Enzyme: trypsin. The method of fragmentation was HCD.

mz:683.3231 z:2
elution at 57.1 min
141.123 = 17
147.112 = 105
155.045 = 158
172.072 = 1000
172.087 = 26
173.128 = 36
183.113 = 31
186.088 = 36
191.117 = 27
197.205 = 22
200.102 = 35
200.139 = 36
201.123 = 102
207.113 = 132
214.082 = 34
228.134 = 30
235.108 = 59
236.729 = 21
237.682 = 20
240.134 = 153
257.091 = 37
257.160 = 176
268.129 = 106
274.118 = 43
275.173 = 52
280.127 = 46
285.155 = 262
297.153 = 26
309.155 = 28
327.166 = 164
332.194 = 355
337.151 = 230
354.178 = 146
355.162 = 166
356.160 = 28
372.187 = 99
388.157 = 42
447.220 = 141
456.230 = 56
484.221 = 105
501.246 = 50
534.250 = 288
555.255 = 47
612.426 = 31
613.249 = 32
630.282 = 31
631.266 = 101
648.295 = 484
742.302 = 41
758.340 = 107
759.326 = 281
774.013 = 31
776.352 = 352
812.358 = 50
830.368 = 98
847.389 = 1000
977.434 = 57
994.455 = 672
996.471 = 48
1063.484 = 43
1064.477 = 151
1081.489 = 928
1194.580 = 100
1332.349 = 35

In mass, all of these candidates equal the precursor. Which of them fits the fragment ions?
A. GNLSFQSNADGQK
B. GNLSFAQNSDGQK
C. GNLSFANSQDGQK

Answer: B

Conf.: 0.99
Annotation: [(147.112, "y1"), (155.045, "b2-NH3"), (172.072, "b2"), (173.128, "internal LS-CO"), (183.113, "internal LS-H2O"), (186.088, "internal GQ"), (200.102, "internal AQ"), (200.139, "internal NL-CO"), (201.123, "internal LS"), (207.113, "internal SF-CO"), (228.134, "internal NL"), (235.108, "internal SF"), (257.160, "a3"), (268.129, "b3-NH3"), (275.173, "y2"), (285.155, "b3"), (332.194, "y3"), (354.178, "b4-H2O"), (355.162, "b4-NH3"), (372.187, "b4"), (447.220, "y4"), (501.246, "b5-H2O"), (534.250, "y5"), (630.282, "y6-H2O"), (631.266, "y6-NH3"), (648.295, "y6"), (758.340, "y7-H2O"), (759.326, "y7-NH3"), (776.352, "y7"), (830.368, "y8-NH3"), (847.389, "y8"), (977.434, "y9-NH3"), (994.455, "y9"), (1063.484, "y10-H2O"), (1081.489, "y10"), (1194.580, "y11")]